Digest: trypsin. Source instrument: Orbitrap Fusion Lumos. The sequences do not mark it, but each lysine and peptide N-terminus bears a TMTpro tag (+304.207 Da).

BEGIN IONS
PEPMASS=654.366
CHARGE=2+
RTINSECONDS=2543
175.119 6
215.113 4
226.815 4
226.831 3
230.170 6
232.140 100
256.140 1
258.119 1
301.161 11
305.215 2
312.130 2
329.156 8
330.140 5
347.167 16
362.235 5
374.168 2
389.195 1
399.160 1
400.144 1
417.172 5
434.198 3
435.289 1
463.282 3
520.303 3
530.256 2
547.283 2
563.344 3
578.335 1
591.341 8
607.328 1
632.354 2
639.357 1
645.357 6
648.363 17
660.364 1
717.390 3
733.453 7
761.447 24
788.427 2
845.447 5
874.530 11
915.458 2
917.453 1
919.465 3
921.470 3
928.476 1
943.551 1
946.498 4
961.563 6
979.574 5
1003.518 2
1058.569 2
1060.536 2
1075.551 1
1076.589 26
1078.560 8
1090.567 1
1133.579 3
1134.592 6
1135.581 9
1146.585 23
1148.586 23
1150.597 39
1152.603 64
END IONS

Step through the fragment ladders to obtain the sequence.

The neutral mass calculated from the precursor m/z 654.366 and charge 2+ is 1306.717 Da.

y ions: C-terminus first, starting mass water plus a proton (19.018):
y1 175.119: +156.101 = R
y2 232.140: +57.021 = G
y3 347.167: +115.027 = a mass that would fit D
y4 434.198: +87.031 = S
y5 547.283: +113.085 = L/I
y6 660.364: +113.081 = L/I
y7 717.390: +57.026 = G
y8 788.427: +71.037 = A
y9 845.447: +57.020 = G
y10 946.498: +101.051 = T
What is left from the last y ion to MH+: 361.23 = G with the terminal +304.21

b series, read from the N-terminus, starting from a proton (1.007):
b1 362.235: +361.228 = G with the terminal +304.21
b2 463.282: +101.047 = T
b3 520.303: +57.021 = G
b4 591.341: +71.038 = A
b5 648.363: +57.022 = G
b6 761.447: +113.084 = L/I
b7 874.530: +113.083 = L/I
b8 961.563: +87.033 = S
b9 1076.589: +115.026 = a mass that would fit D
From the last b ion to the whole peptide (MH+ - H2O): 213.13 = a gap, perhaps G + R, or N + V

That gives GTGAGLLS[115.026]GR; these steps do not settle the rest. Any L could be I.

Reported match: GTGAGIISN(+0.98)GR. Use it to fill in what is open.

115.026: N(+0.98), 115.027 by calculation
Whole peptide: calculated 1306.717 Da, measured 1306.717.

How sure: confident, 99%
Explained peaks: 232.14: y2; 1076.59: b9; 761.45: b6; 648.36: b5; 347.17: y3; 874.53: b7; 591.34: b4; 329.16: y3-18; 733.45: a6; 175.12: y1; 645.36: parent-18^2; 961.56: b8; 330.14: y3-17; 845.45: y9; 417.17: y4-17; 362.24: b1; 215.11: y2-17; 946.50: y10; 434.20: y4; 717.39: y7; 520.30: b3; 463.28: b2; 563.34: a4; 547.28: y5; 305.22: whole tag; 788.43: y8; 1058.57: b9-18; 530.26: y5-17; 943.55: b8-18; 928.48: y10-18; 435.29: a2; 660.36: y6